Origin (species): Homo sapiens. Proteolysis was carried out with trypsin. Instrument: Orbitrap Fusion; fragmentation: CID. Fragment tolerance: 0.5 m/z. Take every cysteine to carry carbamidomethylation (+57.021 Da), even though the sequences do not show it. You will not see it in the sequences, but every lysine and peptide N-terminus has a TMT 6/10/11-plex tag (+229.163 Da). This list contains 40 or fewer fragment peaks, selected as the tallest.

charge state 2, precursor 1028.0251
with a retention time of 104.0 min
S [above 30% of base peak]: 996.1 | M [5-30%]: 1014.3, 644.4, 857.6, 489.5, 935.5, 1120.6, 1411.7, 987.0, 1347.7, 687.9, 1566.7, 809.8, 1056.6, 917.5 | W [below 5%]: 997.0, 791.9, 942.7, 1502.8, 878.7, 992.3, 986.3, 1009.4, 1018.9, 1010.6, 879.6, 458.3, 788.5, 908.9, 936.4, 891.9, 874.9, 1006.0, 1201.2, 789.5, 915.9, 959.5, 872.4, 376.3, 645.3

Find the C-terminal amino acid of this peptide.
K = lysine.

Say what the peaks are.
| m/z | ion |
|---|---|
| 376.3 | y1 |
| 489.5 | y2 |
| 789.5 | y5 |
| 1120.6 | y8 |
| 1411.7 | y11 |
| 458.3 | b2 |
| 644.4 | b4 |
| 788.5 | b6 |
| 935.5 | b7 |
| 1566.7 | b13 |
| 917.5 | b7-H2O |
| 645.3 | b4 isotope |

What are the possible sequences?
VEADGSFPSM(ox)QGDLK
Confidence: almost certain, 99%

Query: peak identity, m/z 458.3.
Peak at m/z 458.3, assigned b2: the first 2 residues (VE), charge 1+.